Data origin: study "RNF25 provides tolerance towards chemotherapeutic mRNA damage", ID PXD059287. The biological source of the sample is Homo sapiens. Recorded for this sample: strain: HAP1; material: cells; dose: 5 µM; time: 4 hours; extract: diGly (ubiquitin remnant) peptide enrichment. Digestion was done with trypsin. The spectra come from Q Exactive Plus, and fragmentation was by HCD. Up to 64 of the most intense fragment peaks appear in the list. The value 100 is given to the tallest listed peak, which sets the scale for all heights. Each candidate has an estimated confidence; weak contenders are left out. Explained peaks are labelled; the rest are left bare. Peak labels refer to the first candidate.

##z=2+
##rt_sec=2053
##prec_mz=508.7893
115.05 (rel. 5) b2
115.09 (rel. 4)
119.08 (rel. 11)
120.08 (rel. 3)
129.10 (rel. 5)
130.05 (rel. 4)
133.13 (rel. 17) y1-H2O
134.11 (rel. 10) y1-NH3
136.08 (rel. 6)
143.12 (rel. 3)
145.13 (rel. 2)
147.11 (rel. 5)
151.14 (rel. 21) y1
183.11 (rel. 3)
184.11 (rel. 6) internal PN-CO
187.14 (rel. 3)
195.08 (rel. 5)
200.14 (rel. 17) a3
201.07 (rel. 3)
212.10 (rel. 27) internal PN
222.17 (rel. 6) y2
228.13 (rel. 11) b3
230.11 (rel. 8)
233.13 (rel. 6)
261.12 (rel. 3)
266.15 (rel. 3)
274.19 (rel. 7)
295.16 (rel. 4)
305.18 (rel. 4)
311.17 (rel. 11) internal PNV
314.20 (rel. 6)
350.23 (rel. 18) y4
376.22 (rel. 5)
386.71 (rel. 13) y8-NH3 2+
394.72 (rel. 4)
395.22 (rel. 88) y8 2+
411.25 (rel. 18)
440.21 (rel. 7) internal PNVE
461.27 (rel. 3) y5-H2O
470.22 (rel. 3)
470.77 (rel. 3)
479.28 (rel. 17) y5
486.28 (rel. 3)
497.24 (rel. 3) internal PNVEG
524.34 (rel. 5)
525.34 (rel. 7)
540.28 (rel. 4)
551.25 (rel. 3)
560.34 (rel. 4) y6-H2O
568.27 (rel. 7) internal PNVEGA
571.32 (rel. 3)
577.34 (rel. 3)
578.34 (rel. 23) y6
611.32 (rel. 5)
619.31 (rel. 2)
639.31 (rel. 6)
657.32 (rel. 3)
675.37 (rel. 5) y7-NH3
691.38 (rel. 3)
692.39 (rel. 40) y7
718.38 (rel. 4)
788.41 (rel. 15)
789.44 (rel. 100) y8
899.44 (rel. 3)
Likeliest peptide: GGIPNVEGAAK(+4.03) 0.99
Elemental formula: C43H69[2H]4N13O15; Calculated monoisotopic mass: 1015.5600 Da; Explained intensity: 70%; Bond coverage: 8 of 10; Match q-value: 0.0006; Source protein: Guanine nucleotide-binding protein-like 3 (GNL3, Q9BVP2); Residues: 378-388